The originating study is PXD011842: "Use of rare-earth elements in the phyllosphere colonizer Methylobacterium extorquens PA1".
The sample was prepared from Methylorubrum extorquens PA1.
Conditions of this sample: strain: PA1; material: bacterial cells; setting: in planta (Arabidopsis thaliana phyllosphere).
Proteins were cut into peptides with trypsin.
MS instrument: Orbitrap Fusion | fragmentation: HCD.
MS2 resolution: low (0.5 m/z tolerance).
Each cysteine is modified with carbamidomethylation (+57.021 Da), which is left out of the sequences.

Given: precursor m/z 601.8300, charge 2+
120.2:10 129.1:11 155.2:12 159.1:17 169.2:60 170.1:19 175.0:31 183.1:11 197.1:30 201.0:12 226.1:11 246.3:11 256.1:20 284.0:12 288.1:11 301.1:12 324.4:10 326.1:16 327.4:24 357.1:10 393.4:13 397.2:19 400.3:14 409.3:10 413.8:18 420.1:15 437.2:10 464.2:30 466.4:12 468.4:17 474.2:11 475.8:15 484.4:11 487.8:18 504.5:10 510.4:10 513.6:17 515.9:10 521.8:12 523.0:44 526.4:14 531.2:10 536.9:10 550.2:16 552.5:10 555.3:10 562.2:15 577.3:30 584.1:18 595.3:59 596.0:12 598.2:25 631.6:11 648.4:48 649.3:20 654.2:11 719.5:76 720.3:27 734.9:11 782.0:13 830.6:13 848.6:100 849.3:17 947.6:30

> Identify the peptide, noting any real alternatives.
TGPVEAALAAFR
Certainty: 0.99

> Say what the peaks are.
y1 (175.0); y3 (393.4); y4 (464.2); y5 (577.3); y6 (648.4); y7 (719.5); y8 (848.6); y9 (947.6); y10²⁺ (523.0); b2 (159.1); b3 (256.1); b6 (555.3); y6 iso1 (649.3); y7 iso1 (720.3)

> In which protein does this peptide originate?
Uracil-DNA glycosylase (ung, B7KUA9), residues 2 to 13.

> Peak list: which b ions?
b2, b3 and b6.